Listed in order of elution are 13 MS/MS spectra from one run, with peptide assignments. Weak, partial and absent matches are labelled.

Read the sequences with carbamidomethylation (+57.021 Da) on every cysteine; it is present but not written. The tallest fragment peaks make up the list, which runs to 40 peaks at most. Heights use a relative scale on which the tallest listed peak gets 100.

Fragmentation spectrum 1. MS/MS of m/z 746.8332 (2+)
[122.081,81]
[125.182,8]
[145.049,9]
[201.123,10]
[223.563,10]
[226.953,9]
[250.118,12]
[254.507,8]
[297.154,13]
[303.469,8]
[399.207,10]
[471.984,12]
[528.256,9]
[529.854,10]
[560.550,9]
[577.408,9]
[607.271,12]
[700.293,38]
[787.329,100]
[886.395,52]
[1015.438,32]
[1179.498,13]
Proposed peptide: VTNYEVSGDEH(ox)AR (70%)
Observed mass: 1491.652 Da
Fragment matches:
201.123	b2
297.154	b3-H2O
399.207	y3
528.256	y4
607.271	b5
700.293	y6
787.329	y7
886.395	y8
1015.438	y9

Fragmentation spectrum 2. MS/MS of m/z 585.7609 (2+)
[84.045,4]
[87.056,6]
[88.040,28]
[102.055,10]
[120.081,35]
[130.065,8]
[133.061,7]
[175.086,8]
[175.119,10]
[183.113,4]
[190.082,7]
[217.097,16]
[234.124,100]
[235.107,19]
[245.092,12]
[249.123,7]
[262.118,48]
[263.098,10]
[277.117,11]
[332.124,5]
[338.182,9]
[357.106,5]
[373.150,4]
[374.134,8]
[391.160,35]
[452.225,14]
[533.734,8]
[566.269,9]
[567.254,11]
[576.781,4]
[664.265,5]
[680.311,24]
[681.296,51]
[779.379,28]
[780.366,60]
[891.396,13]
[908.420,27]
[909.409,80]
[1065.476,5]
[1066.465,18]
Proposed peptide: NFEVNN(deam)NYR (65%); NFEVN(deam)NNYR (30%)
Positional isomers that this scan does not fully resolve.
Observed mass: 1169.507 Da
Fragment matches for the leading candidate:
84.045	immonium E-H2O
87.056	a1
102.055	immonium E
120.081	immonium F
175.119	y1
234.124	a2
245.092	b2-NH3
249.123	FE-CO internal
262.118	b2
277.117	FE internal
338.182	y2
373.150	b3-H2O
374.134	b3-NH3
391.160	b3
452.225	y3
567.254	y4
664.265	y5-NH3
681.296	y5
780.366	y6
891.396	y7-H2O
909.409	y7

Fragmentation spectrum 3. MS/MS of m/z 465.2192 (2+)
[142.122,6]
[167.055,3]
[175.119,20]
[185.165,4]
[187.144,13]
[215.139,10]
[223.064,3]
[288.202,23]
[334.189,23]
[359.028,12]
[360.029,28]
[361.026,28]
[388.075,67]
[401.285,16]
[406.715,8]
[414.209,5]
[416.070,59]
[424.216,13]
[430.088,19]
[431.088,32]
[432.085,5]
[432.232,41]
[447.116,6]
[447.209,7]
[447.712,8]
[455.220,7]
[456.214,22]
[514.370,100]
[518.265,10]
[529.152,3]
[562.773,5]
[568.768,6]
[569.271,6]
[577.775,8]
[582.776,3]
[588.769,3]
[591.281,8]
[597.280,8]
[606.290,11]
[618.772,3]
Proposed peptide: DM(ox)EIILR with an aluminium ion in place of three protons (+23.958 Da); the site is not settled (90%)
Observed mass: 928.424 Da
Fragment matches:
175.119	y1
288.202	y2
388.075	a3
401.285	y3
416.070	b3
456.214	precursor-H2O++
514.370	y4
529.152	b4

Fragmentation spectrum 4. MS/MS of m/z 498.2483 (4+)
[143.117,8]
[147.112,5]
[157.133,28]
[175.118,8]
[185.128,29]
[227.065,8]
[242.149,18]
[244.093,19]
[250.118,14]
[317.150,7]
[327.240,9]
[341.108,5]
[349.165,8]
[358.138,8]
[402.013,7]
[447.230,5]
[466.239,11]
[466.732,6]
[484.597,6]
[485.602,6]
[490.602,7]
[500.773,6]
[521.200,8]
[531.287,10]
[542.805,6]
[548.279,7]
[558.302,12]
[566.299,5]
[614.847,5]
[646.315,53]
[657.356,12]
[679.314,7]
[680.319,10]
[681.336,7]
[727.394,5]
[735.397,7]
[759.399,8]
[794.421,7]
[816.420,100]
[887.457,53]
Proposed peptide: YLEENPEIAATIDQ(deam)QVR (50%); YLEENPEIAATIDQQ(deam)VR (35%)
Positional isomers that this scan does not fully resolve.
Observed mass: 1988.964 Da
Fragment matches for the leading candidate:
175.118	y1
466.239	y8++
531.287	y4
558.302	y10++
646.315	y5
759.399	y6

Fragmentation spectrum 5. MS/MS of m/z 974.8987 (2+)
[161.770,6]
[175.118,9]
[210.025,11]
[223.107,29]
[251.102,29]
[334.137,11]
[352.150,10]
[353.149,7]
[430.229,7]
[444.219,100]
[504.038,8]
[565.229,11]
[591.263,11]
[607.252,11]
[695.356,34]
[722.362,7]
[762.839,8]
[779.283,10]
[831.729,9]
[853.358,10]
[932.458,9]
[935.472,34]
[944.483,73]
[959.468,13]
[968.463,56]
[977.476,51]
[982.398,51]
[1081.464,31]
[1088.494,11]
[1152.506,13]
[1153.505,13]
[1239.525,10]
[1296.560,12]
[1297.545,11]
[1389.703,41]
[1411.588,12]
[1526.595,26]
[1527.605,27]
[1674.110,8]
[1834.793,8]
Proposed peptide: SYTADDGSAVEM(ox)VM(diox)PGDR (90%)
Modifications: oxidation on M12 and dioxidation on M14; Observed mass: 1947.783 Da; Order taken from the database: S1-Y2, M12-V13, P15-D17
Fragment matches:
175.118	y1
223.107	a2
251.102	b2
334.137	b3-H2O
352.150	b3
444.219	y4
607.252	y5
779.283	b8-H2O
853.358	y7
982.398	y8
1081.464	y9
1152.506	y10
1153.505	y10 isotope
1239.525	y11
1296.560	y12
1411.588	y13
1526.595	y14
1527.605	y14 isotope

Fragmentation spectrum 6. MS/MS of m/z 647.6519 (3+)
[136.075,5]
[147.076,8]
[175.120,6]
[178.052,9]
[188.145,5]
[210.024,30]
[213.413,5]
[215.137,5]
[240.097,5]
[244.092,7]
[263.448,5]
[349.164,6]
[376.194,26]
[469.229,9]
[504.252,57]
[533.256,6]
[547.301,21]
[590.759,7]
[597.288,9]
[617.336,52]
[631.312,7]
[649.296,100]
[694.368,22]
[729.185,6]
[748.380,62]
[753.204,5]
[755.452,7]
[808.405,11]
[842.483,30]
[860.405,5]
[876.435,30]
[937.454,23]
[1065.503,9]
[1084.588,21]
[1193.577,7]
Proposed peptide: YRQVFNEQQMIQSNR (99%)
Modifications: none; Observed mass: 1939.934 Da; Cleavage: one end was not made by the enzyme; Order taken from the database: Y1-V4, S13-N14
Fragment matches:
136.075	immonium Y
175.120	y1
244.092	NE internal
376.194	y3
469.229	b7++
504.252	y4
533.256	b8++
547.301	b4
597.288	b9++
617.336	y5
694.368	b5
748.380	y6
808.405	b6
876.435	y7
937.454	b7
1065.503	b8
1193.577	b9

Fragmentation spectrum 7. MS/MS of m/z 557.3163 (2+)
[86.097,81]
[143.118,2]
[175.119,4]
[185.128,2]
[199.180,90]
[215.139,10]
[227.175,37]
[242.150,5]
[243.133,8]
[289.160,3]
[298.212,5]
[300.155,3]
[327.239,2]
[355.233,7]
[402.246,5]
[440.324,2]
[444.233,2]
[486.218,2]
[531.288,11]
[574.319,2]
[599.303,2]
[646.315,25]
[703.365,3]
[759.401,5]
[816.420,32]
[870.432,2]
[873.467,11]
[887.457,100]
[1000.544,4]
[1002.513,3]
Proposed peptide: LIAGIDEINR (99%)
Modifications: none; Observed mass: 1112.618 Da; Cleavage: one end was not made by the enzyme; Order taken from the database: none
Fragment matches:
86.097	immonium L/I
175.119	y1
185.128	IA internal
199.180	a2
215.139	EI-CO internal
227.175	b2
242.150	IAG internal
243.133	EI internal
289.160	y2
298.212	b3
327.239	a4
355.233	b4
402.246	y3
444.233	y8++
531.288	y4
646.315	y5
759.401	y6
816.420	y7
870.432	y8-NH3
887.457	y8
1000.544	y9

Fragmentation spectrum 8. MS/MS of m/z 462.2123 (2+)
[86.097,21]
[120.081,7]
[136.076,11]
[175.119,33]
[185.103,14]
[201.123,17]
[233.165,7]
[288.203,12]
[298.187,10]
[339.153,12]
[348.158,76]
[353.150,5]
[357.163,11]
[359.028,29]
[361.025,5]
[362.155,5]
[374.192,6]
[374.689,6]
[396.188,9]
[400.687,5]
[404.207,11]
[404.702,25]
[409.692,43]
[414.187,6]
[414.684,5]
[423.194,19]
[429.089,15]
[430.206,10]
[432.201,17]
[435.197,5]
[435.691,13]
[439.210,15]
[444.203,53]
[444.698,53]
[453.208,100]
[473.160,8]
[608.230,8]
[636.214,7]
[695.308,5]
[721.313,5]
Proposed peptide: no reliable match
Observed mass: 922.410 Da

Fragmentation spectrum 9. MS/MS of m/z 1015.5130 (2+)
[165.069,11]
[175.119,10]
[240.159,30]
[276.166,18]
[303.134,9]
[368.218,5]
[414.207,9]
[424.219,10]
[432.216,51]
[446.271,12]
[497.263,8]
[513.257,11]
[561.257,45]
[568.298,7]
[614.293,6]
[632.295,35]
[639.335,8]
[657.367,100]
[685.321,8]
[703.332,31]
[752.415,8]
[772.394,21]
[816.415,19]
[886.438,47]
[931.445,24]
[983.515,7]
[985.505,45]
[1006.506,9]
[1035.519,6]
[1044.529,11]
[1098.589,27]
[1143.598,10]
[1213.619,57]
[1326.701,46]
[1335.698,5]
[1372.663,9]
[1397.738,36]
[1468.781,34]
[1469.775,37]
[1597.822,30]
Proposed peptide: none found
Observed mass: 2029.011 Da

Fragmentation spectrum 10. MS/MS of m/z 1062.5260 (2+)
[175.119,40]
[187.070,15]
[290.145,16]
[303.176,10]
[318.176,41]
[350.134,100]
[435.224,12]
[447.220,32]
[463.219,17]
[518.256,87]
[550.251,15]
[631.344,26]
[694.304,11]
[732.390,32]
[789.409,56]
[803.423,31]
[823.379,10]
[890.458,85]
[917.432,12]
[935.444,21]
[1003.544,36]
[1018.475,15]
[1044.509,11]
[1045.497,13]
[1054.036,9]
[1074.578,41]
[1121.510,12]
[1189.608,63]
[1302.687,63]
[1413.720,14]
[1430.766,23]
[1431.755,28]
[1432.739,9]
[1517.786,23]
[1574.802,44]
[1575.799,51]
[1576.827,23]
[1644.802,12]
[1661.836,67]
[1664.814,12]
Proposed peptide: not identified
Observed mass: 2123.037 Da

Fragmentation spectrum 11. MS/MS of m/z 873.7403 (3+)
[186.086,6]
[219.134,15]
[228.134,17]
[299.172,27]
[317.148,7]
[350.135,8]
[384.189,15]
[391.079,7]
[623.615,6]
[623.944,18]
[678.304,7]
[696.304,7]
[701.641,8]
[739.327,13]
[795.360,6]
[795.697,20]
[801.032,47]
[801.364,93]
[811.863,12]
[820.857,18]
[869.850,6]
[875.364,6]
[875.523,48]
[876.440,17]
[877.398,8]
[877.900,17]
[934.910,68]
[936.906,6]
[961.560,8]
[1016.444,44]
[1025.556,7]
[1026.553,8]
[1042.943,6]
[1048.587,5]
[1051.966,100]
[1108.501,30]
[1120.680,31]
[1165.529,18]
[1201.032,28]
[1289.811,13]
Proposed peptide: ANHGLSGD(-h2o)ARDEANSYLDYAINALS (15%); ANHGLSGDARD(-h2o)EANSYLDYAINALS (15%)
Positional isomers that this scan does not fully resolve.
Observed mass: 2618.199 Da
Fragment matches for the leading candidate:
186.086	b2
219.134	y2
228.134	IN internal
299.172	AIN internal
350.135	DYA internal
739.327	b15++
811.863	b16-H2O++
820.857	b16++
877.398	b17++
934.910	b18++
1016.444	b19++
1042.943	b20-H2O++
1051.966	b20++
1108.501	b21++
1165.529	b22++
1201.032	b23++

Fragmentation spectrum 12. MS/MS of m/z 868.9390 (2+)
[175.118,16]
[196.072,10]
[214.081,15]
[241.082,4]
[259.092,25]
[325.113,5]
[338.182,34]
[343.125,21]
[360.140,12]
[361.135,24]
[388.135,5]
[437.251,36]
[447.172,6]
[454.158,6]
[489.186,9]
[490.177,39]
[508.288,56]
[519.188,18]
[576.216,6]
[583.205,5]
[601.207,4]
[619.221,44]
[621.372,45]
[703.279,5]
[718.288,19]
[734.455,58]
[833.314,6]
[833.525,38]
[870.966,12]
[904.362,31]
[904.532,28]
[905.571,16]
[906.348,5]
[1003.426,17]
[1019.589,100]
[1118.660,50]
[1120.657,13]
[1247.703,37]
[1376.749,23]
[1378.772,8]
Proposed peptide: (carb)-STEEEVDAVILAVYR (90%)
Modifications: carbamylation on the N-terminus; Observed mass: 1735.863 Da; Order taken from the database: S1-E3
Fragment matches:
175.118	y1
214.081	b2-H2O
241.082	EE-H2O internal
259.092	EE internal
338.182	y2
343.125	b3-H2O
360.140	TEE internal
361.135	b3
388.135	EEE internal
437.251	y3
489.186	TEEE internal
490.177	b4
508.288	y4
601.207	b5-H2O
619.221	b5
621.372	y5
718.288	b6
734.455	y6
833.314	b7
833.525	y7
904.362	b8
1003.426	b9
1019.589	y9
1118.660	y10
1247.703	y11
1376.749	y12

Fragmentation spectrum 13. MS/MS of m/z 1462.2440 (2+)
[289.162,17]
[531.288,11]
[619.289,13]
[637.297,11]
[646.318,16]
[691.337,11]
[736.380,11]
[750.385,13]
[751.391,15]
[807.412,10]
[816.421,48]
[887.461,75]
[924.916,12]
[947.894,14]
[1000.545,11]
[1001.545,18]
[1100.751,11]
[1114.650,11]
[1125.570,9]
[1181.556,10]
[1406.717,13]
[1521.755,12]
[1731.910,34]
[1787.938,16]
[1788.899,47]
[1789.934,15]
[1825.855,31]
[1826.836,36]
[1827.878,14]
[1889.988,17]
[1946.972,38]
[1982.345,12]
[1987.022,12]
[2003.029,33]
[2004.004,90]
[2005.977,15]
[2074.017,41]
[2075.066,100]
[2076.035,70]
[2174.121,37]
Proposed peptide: not identified
Observed mass: 2922.473 Da

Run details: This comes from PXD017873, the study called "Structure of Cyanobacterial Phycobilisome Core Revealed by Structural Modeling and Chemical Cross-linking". Source organism: Synechocystis sp. PCC 6803 substr. GT-S. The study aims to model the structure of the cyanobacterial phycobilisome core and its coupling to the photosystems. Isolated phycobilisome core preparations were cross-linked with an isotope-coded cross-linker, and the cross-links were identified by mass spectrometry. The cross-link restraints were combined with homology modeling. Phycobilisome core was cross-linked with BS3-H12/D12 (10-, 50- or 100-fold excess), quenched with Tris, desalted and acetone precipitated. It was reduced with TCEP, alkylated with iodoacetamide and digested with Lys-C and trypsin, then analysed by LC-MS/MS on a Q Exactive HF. Digestion of the proteins employed trypsin. Which instrument? Q Exactive HF.